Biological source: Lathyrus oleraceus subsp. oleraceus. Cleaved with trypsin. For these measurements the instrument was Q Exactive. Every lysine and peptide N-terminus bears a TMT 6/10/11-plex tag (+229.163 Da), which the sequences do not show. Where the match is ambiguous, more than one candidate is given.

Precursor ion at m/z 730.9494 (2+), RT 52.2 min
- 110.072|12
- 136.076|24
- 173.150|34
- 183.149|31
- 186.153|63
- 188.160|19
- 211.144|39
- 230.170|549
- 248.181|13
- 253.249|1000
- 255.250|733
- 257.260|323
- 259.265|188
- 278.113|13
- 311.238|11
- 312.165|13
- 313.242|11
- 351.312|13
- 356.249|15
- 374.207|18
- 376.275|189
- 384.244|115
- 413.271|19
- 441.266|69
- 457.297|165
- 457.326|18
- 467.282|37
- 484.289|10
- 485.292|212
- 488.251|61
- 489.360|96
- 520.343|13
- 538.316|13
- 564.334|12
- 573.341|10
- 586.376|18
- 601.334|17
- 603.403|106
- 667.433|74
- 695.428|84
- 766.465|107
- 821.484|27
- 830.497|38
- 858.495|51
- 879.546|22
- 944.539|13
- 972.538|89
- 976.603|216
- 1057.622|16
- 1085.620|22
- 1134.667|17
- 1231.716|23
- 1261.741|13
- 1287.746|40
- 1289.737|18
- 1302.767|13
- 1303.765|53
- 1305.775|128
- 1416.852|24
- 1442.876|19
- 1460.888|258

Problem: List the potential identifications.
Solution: PGTPLYNIK (99%)

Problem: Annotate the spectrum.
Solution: 230.170 whole tag | 1460.888 parent+ | 976.603 y6+ | 485.292 b3+ | 376.275 y1+ | 457.297 a3+ | 384.244 b2+ | 766.465 y4+ | 603.403 y3+ | 489.360 y2+ | 972.538 b7+ | 695.428 b5+ | 667.433 a5+ | 488.251 int(PLYN) | 858.495 b6+ | 830.497 a6+ | 467.282 b3-H2O+ | 136.076 immonium Y | 1085.620 b8+ | 879.546 y5+ | 586.376 y3-NH3+ | 374.207 int(PLY) | 1134.667 y8+ | 601.334 int(PLYNI) | 1057.622 a8+ | 356.249 a2+ | 944.539 a7+ | 564.334 b4-H2O+

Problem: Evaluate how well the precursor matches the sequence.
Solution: Calculated m/z 730.9475 implies an error of +2.6 ppm.